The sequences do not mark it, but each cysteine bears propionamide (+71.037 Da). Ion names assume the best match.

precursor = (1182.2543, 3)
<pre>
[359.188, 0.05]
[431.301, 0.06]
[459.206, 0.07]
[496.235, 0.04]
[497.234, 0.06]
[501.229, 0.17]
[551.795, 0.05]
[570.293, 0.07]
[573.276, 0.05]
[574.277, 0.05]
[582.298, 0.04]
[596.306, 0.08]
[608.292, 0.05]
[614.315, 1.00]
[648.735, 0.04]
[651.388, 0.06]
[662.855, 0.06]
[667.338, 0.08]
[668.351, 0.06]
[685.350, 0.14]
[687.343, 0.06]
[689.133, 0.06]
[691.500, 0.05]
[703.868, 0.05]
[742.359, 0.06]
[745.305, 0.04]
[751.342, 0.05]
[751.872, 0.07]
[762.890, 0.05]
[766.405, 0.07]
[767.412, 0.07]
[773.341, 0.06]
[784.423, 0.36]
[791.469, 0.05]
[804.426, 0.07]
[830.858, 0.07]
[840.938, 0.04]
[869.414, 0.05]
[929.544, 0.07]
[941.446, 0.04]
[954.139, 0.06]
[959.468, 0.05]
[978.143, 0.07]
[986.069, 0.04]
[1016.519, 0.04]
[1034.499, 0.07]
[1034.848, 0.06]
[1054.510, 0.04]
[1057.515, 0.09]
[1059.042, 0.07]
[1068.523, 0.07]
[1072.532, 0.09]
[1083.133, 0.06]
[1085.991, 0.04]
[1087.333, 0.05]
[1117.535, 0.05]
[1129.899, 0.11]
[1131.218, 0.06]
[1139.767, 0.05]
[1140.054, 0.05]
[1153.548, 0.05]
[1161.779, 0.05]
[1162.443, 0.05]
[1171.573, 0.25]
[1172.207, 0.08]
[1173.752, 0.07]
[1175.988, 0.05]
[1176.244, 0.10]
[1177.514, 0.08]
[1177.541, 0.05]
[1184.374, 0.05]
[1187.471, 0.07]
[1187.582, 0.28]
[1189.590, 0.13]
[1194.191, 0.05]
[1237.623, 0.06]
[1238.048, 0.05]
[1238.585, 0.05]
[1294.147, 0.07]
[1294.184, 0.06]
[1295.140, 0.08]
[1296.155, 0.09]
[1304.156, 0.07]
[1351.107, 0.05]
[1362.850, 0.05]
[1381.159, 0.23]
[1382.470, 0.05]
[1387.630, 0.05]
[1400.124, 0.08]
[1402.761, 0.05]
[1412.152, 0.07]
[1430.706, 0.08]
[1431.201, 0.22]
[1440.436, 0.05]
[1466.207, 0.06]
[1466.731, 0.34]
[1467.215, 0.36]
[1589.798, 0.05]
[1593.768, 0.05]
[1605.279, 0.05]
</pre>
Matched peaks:
mz,ion
459.206,int VEET
501.229,b(6)
551.795,y(8) 2+
596.306,b(7)-H2O
614.315,b(7)
667.338,b(8)-H2O
685.350,b(8)
766.405,b(9)-H2O
784.423,b(9)
791.469,y(6)
1054.510,b(11)-H2O
1153.548,b(12)-H2O
1171.573,b(12)
1176.244,precursor-H2O 3+
1187.582,y(21) 2+
1294.147,y(23) 2+
1381.159,y(24) 2+
1430.706,y(25) 2+
1431.201,y(25) 2+ iso1
1466.207,y(26) 2+
1589.798,y(13)
Suggested sequence: SAGDLGIAVCNVPAASVEETADSTLCHILNLYR [probable]
Molecular formula: C151H246N42O52S2
Calculated monoisotopic mass: 3543.7338 Da
Precursor mass error: +2.1 ppm
Matched intensity: 40%
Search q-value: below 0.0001
Source protein: C-terminal-binding protein 1 (CTBP1, Q13363)
Protein positions: 109-141
Taxon: Homo sapiens
Residues the ladder does not order: S1-G6, N11-V12, P13-T20, A21-L25, C26-H27, I28-R33

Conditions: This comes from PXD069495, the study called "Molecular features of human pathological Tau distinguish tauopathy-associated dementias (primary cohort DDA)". This one is from Homo sapiens. Recorded for this sample: material: cerebral cortex; clinical group: chronic traumatic encephalopathy; extract: sarkosyl-insoluble fraction. Protease for the digest: trypsin. Which instrument? timsTOF Pro.